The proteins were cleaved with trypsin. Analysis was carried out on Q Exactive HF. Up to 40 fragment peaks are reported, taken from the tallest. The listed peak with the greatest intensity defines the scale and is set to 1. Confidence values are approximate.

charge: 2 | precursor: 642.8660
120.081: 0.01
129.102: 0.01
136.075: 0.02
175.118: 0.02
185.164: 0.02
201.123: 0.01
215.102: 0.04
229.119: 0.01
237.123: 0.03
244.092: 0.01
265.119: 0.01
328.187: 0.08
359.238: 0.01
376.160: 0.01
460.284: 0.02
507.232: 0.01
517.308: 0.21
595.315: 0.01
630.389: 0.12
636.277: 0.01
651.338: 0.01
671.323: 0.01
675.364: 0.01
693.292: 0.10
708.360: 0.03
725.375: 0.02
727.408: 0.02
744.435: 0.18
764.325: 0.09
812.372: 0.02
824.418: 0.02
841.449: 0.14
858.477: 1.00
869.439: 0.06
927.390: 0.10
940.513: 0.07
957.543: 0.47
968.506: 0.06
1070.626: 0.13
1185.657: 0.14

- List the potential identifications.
  VDLVNNLGTIAR (99%)

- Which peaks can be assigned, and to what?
  175.118 -> y1+, 201.123 -> internal-DL-CO, 215.102 -> b2+, 229.119 -> internal-DL, 328.187 -> b3+, 359.238 -> y3+, 460.284 -> y4+, 517.308 -> y5+, 630.389 -> y6+, 727.408 -> y7-NH3+, 744.435 -> y7+, 841.449 -> y8-NH3+, 858.477 -> y8+, 940.513 -> y9-NH3+, 957.543 -> y9+, 1070.626 -> y10+, 1185.657 -> y11+

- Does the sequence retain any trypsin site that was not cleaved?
  Zero.

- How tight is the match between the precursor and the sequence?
  Theoretical m/z = 642.8672, thus error = -1.8 ppm.

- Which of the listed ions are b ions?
  b2 and b3.

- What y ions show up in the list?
  y1, y3, y4, y5, y6, y7, y8, y9, y10 and y11.